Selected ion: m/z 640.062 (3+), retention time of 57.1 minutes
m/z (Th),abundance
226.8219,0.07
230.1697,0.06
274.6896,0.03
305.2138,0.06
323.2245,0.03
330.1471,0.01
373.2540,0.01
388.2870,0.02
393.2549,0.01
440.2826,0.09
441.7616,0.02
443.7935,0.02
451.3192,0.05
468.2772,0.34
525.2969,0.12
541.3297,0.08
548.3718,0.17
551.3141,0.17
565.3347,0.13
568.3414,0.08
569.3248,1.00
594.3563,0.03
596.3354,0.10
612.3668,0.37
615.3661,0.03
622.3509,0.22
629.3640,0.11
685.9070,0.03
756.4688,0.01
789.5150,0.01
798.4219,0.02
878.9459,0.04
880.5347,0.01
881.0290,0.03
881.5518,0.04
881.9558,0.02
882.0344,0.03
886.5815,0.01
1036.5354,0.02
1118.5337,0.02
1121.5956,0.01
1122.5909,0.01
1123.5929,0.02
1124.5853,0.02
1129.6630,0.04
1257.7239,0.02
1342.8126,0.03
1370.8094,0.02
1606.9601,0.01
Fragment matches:
y2 548.37
b7++ 565.33
b8++ 629.36
intact tag 305.21
y1 451.32
b7 1129.66
b9++ 685.91
a9 1342.81
y2++ 274.69
b8 1257.72
b9 1370.81
b5++ 443.79
b4-NH3 756.47
b5 886.58
y4 789.52
Call: (tmtpro)-RAQLIQDQLPK(tmtpro)
Assignment confidence: 0.99
Calculated monoisotopic mass: 1917.1657 Da | Intensity explained: 19% | Bonds covered: 5 of 10 | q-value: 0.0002 | Protein: Methyltransferase (Bd0643, Q6MQ42) | Position in protein: 80-90 | Taxon: Bdellovibrio bacteriovorus | Residues the ladder does not order: R1-I5, Q6-D7

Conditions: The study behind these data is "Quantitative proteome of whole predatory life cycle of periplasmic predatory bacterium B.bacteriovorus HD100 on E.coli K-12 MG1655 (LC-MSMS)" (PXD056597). The analysed material came from Bdellovibrio bacteriovorus HD100. Sample conditions: strain: HD100 and K-12 MG1655; material: cell pellet; genotype: wild type; medium: Ca/HEPES buffer. Peptides were generated by digestion with trypsin. The spectra were recorded on Orbitrap Fusion Lumos.